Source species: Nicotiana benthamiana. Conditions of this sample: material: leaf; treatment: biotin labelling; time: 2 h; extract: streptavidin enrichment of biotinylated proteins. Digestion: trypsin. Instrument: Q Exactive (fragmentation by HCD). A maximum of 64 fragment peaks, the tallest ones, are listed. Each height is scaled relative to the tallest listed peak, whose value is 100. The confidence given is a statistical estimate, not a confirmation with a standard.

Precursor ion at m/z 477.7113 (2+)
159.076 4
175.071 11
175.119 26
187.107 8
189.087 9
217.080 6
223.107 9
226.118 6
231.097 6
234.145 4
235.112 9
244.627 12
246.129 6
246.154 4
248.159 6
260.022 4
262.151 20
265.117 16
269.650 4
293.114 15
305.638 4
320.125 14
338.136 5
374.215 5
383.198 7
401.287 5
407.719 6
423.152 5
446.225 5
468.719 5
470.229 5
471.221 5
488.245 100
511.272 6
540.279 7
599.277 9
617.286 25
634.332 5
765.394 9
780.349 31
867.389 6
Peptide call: SSYEPESR
Match probability: 0.99
PTMs: none
Molecular formula: C39H59N11O17
Cleavages seen: 6 of 7
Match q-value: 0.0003
Observed mass: 953.408 Da
Labelled peaks: b2 (175.071); y1 (175.119); internal-ES-CO (189.087); internal-ES (217.080); y4^2+ (244.627); y2 (262.151); internal-YE-CO (265.117); internal-YE (293.114); b3-H2O (320.125); b3 (338.136); y4-H2O (470.229); y4-NH3 (471.221); y4 (488.245); y5-H2O (599.277); y5 (617.286); y6 (780.349); y7 (867.389)